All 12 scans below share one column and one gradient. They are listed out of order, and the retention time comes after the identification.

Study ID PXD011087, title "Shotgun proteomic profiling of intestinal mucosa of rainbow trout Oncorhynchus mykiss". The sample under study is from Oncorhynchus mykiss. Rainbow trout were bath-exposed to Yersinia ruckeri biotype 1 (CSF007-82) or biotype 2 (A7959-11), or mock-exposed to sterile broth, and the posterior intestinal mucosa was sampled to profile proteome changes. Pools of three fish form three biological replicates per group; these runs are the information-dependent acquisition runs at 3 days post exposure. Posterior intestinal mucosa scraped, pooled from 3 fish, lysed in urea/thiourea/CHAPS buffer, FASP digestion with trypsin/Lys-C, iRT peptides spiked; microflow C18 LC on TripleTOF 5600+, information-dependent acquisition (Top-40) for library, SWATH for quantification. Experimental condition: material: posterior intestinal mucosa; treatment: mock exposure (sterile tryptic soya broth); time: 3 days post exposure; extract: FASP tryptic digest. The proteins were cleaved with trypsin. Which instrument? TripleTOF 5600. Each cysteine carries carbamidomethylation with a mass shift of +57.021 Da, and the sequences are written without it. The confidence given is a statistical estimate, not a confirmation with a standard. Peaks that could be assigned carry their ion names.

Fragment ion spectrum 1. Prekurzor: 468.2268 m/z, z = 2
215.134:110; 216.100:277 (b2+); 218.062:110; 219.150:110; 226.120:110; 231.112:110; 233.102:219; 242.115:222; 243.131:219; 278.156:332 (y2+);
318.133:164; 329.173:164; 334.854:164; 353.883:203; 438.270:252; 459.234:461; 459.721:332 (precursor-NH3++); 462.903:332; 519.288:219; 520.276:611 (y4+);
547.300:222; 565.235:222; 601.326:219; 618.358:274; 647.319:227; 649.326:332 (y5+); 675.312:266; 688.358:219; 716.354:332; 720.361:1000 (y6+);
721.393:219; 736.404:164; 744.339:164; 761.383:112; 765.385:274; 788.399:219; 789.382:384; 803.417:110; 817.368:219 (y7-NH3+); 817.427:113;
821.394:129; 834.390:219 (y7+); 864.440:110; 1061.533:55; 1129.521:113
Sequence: TNAEIEMK [confident]
Elution time: 25.6 minutes

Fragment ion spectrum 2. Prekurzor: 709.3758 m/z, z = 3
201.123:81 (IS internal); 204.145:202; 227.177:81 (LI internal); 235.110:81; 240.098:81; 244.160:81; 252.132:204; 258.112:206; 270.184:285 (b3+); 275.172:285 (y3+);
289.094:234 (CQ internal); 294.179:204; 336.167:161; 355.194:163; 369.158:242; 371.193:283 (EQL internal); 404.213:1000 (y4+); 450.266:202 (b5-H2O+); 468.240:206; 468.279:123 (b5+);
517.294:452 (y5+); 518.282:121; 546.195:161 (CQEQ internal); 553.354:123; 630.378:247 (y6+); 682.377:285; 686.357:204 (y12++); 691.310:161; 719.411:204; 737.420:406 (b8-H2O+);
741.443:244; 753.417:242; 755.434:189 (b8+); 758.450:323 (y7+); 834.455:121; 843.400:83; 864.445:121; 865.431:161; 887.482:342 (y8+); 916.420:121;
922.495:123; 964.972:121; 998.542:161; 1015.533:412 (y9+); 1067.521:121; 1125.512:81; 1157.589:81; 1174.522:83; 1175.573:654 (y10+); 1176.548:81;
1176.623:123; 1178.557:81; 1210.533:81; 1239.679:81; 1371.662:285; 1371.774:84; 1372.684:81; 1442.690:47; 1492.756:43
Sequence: VVAPTISSPVCQEQLIEAGK [confident]
Elution time: 58.6 minutes

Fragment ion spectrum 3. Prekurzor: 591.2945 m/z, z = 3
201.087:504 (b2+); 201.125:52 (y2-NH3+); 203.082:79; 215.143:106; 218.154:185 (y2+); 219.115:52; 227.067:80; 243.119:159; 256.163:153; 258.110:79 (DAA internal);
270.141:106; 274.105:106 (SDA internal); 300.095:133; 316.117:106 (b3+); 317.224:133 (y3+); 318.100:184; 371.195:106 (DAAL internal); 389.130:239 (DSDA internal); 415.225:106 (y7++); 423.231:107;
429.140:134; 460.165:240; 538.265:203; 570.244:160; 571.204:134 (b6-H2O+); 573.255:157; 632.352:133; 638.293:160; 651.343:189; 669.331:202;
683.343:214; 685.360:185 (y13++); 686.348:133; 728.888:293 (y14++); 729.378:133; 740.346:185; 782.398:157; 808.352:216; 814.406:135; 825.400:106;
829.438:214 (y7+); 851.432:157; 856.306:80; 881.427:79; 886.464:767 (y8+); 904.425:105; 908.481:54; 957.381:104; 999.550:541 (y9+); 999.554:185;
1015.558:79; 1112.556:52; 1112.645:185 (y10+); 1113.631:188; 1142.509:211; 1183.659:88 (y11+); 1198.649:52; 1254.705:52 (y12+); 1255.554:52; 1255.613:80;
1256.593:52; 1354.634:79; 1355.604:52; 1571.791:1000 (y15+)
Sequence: AEDSDAALLGHMMIVAK [confident]
Elution time: 65.6 minutes

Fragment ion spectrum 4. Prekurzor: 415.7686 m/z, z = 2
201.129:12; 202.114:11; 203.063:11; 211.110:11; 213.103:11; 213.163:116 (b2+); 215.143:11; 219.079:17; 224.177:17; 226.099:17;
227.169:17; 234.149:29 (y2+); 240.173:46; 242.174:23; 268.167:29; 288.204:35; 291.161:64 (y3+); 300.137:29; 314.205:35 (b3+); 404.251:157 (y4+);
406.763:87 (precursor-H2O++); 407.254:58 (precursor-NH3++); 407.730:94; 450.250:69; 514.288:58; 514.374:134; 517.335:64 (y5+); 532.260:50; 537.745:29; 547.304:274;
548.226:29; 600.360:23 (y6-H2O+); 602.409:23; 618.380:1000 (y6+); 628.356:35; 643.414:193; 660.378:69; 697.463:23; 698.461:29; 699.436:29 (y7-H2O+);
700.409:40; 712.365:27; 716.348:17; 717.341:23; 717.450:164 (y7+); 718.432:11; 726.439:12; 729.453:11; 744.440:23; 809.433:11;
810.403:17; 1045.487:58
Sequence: LVTLIGSK [confident]
Elution time: 42.8 minutes

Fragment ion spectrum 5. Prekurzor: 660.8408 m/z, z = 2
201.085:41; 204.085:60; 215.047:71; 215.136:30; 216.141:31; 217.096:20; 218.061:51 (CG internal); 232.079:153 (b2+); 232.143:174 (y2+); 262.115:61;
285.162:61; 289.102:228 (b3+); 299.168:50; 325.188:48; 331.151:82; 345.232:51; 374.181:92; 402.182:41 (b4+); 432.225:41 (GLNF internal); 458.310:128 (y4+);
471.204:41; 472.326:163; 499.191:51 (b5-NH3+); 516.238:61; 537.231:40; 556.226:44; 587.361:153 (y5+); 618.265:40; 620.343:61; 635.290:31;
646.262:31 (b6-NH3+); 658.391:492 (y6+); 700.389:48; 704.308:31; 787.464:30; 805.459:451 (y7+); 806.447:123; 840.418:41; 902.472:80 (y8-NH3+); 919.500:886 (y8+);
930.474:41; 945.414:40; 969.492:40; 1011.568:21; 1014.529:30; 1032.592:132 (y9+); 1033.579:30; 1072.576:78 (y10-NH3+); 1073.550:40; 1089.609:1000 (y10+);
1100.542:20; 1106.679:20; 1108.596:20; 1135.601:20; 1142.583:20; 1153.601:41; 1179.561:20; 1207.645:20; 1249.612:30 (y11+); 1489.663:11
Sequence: ACGLNFAELLGR [probable]
Elution time: 73.0 minutes

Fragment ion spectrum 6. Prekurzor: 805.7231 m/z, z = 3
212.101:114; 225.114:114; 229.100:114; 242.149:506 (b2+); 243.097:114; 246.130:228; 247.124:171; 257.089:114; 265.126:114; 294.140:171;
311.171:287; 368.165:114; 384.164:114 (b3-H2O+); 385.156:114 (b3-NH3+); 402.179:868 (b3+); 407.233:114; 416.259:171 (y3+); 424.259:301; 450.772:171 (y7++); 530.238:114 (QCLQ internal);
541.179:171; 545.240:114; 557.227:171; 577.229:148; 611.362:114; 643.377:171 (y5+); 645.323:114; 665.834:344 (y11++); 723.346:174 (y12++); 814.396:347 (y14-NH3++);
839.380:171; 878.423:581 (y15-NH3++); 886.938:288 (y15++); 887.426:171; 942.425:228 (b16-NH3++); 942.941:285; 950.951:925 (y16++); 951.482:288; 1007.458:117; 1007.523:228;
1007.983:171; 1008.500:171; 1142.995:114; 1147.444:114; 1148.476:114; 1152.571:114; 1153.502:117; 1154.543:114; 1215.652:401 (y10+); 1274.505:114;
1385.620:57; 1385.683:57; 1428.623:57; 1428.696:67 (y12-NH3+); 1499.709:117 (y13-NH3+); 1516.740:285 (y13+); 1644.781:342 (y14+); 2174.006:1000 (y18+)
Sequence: IQCLQQQADDAEDRTQVLQR [confident]
Elution time: 44.4 minutes

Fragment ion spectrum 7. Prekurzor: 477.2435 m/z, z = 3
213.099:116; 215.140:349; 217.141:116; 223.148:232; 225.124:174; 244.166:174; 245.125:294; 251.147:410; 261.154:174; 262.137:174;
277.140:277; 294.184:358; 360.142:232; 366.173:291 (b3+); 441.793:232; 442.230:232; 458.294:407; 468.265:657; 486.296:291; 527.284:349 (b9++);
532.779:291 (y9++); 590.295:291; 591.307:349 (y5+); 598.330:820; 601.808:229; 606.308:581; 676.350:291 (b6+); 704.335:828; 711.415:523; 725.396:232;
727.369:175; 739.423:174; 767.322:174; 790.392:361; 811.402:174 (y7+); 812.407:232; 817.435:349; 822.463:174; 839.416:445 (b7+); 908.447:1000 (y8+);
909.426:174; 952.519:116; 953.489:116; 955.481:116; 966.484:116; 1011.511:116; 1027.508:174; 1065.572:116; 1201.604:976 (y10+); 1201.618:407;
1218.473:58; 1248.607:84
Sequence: DLHRPGYLTSDR [confident]
Elution time: 30.4 minutes

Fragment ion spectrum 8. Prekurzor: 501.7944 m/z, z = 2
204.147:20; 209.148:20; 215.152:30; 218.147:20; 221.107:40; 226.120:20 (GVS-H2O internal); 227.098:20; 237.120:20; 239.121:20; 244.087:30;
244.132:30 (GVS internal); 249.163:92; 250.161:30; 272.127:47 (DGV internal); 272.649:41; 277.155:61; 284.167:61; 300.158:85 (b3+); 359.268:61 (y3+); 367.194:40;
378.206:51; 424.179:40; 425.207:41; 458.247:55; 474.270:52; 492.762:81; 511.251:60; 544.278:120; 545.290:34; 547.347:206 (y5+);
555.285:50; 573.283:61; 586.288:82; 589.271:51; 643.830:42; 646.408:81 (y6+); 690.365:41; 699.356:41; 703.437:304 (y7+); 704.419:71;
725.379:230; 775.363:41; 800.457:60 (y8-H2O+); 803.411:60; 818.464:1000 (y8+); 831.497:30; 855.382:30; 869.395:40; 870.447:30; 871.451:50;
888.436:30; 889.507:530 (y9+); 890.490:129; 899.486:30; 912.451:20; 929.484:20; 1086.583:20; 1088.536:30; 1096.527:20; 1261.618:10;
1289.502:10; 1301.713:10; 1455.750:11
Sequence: LADGVSTLVK [confident]
Elution time: 42.2 minutes

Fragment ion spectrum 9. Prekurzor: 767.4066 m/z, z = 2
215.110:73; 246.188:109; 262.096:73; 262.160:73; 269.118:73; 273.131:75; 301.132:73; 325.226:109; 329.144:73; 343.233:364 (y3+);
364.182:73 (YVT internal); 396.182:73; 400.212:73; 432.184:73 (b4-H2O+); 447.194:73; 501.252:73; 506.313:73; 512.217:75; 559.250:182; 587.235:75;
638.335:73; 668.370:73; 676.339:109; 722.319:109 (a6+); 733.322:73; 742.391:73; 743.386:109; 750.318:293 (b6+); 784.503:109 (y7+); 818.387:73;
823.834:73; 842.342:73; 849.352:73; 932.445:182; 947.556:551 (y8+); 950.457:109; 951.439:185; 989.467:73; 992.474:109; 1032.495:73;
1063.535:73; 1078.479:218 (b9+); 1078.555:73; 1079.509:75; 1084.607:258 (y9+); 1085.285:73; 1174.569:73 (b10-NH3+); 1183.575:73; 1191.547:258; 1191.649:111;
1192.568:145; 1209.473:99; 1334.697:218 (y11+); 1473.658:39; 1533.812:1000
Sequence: AQSYHYVTQLPVK [confident]
Elution time: 44.0 minutes

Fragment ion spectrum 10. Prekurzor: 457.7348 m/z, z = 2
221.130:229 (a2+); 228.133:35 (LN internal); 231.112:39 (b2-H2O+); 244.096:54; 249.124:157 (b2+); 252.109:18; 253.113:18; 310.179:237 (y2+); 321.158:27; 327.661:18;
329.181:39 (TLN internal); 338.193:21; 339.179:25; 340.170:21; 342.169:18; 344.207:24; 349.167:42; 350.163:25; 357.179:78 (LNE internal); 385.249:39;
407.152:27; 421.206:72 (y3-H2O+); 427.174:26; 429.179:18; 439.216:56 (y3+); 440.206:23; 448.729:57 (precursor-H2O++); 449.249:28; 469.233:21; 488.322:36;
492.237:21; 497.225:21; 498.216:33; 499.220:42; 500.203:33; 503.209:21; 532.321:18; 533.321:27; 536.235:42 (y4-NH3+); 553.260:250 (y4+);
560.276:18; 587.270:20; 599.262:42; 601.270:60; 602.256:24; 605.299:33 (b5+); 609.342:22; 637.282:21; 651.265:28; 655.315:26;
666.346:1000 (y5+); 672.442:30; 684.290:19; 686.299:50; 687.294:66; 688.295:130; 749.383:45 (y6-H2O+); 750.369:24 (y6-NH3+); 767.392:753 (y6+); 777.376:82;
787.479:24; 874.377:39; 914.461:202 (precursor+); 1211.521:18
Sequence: FTLNEYK [confident]
Elution time: 42.2 minutes

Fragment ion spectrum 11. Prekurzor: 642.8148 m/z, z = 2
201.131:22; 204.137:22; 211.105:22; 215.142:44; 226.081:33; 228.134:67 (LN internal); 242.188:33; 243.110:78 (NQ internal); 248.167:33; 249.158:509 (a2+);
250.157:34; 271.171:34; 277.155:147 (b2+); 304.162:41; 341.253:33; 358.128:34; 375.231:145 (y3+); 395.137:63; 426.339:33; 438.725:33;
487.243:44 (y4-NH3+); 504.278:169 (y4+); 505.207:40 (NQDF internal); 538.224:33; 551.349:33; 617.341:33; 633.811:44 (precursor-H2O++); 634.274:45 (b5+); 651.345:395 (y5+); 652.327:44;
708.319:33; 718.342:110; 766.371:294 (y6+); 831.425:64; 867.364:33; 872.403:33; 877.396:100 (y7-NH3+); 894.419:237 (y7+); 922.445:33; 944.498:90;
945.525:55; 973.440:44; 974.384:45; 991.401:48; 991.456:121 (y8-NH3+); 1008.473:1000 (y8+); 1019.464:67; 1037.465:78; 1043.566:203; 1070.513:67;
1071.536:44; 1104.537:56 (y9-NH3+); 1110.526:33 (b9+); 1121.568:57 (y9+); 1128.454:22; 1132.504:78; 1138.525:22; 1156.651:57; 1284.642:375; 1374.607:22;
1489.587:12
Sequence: YLNQDFESLR [confident]
Elution time: 51.7 minutes

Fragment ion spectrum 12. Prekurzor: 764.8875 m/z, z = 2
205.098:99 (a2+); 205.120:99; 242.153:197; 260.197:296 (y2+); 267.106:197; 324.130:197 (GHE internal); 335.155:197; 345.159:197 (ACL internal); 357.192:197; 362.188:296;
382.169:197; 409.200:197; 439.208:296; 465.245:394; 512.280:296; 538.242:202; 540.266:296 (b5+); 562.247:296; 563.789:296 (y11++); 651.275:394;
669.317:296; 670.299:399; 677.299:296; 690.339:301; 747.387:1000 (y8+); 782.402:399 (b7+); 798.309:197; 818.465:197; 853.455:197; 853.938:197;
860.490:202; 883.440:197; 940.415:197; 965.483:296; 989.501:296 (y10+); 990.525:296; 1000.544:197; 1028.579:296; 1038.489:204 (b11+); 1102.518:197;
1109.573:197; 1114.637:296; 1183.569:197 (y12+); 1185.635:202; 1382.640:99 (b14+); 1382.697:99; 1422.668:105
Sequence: MTLGHEIGAGAACLK [confident]
Elution time: 46.1 minutes